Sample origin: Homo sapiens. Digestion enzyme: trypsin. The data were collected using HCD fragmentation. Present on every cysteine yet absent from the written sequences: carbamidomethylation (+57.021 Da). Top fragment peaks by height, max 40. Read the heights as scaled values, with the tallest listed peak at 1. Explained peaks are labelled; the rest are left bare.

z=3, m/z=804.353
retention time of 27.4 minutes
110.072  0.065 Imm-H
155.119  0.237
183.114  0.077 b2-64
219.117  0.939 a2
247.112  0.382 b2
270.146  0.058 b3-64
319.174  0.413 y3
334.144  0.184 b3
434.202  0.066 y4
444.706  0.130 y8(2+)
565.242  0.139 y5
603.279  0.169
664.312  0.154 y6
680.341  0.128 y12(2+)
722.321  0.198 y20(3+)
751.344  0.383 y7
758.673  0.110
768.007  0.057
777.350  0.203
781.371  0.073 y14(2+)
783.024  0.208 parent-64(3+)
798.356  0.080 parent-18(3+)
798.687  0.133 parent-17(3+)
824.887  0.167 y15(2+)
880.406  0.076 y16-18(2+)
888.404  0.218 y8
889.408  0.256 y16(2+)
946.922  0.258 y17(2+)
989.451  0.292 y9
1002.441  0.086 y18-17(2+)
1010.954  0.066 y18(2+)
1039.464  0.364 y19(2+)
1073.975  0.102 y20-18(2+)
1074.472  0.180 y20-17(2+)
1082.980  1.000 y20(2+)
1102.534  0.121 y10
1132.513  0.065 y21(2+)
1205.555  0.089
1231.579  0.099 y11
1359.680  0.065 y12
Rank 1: M(+15.99)VSGQDESSDKEITHSVMDSGR
P(correct): 0.99
Molecular formula: C94H155N29O41S2 | Theoretical neutral mass: 2410.0377 Da | Backbone bonds with an ion: 18 of 21 | Protein match: Protein DDI1 homolog 1 (DDI1, Q8WTU0) | Species: Homo sapiens